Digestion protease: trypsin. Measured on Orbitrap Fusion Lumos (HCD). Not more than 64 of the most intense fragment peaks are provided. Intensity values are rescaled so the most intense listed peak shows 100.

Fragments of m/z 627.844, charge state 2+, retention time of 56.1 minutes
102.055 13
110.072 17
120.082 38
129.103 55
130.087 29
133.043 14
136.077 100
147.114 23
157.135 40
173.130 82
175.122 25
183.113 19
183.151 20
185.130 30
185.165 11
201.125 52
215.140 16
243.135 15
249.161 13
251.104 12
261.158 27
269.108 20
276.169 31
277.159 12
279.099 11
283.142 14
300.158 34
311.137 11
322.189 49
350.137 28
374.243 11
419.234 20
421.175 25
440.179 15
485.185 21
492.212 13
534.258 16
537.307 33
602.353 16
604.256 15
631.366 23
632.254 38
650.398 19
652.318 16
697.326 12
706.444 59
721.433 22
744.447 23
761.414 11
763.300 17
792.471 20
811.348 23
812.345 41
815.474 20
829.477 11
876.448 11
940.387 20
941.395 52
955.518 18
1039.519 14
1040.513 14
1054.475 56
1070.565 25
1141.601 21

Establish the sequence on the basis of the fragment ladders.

Given a precursor m/z of 627.844 and a charge of 2+, the neutral mass equals 1253.673 Da.

y ions in order from the C-terminus, measured from water plus a proton (19.018):
y1 147.114: +128.096 = K
y2 261.158: +114.044 = N
y3 374.243: +113.085 = L/I
y4 537.307: +163.064 = Y
y5 650.398: +113.091 = L/I
y6 721.433: +71.035 = A
y7 792.471: +71.038 = A
y9 1070.565: +278.094 = a gap consistent with D + Y, or F + M, or M + M(+15.99)
y10 1141.601: +71.036 = A
Gap between the last y ion and the whole peptide (MH+): 113.08 = L/I

The b series is read from the N-terminus and starts from a proton (1.007):
b2 185.130: +184.123 = a gap consistent with A + L/I
b3 300.158: +115.028 = D
b5 534.258: +234.100 = a gap consistent with A + Y, or F + S, or H + P

Joining the ladders at b 300.158 and y 792.471: 163.06 = Y

For the matched peptide, IADYAAIYLNK, the calculated mass is 1253.666 Da. The mass differences alone cannot distinguish L from I.

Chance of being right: 0.99
Peak assignments: 129.10 -> y1-H2O | 130.09 -> y1-NH3 | 136.08 -> Y immonium | 147.11 -> y1 | 157.14 -> a2 | 185.13 -> b2 | 261.16 -> y2 | 300.16 -> b3 | 350.14 -> int. ADY | 374.24 -> y3 | 419.23 -> int. YAAI | 421.18 -> int. ADYA | 534.26 -> b5 | 537.31 -> y4 | 650.40 -> y5 | 721.43 -> y6 | 792.47 -> y7 | 1070.57 -> y9 | 1141.60 -> y10